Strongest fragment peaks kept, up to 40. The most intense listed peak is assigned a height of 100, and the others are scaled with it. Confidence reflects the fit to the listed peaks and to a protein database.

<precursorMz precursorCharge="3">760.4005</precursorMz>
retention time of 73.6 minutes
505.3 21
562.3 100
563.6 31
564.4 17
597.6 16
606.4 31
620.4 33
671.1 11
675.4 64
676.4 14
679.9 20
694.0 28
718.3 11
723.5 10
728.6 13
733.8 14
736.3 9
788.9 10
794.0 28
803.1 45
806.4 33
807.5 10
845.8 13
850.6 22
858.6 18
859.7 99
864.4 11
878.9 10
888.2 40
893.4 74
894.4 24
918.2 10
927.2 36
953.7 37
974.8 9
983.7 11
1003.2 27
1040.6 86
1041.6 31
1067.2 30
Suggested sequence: ALEIHTAKDFIFSMLGMVQK (prob. 99%)
Mods: none
Molecular formula: C104H167N25O28S2
Calculated mass: 2278.1854 Da
Mass error: -2.5 ppm
Matched intensity: 83%
Bond coverage: 14 of 19
Precursor neutral mass: 2278.180 Da
Stretches of unproven order: A1-E3, T6-K8, D9-F10
Peak identities: 505.3 y4, 562.3 y5, 563.6 b10++, 620.4 b11++, 675.4 y6, 676.4 y6 isotope, 694.0 b12++, 728.6 b13-H2O++, 794.0 b14-H2O++, 803.1 b14++, 806.4 y7, 807.5 y7 isotope, 850.6 b15-H2O++, 858.6 y15++, 859.7 b15++, 864.4 b8, 888.2 b16++, 893.4 y8, 894.4 y8 isotope, 927.2 y16++, 953.7 b17++, 983.7 y17++, 1003.2 b18++, 1040.6 y9, 1041.6 y9 isotope, 1067.2 b19++

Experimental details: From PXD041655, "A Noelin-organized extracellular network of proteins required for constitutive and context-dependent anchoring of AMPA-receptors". Species in the dataset: Mus musculus and Rattus norvegicus. The sample: method: Orbitrap Elite, nanoLC-MS/MS, CID top-10, positive; genotype: wild type; treatment: affinity purification with anti-GluA1-4 antibody mix. The digest was prepared with trypsin. The technique used to fragment the peptides was CID. Expect fragment mass errors of up to 0.5 m/z.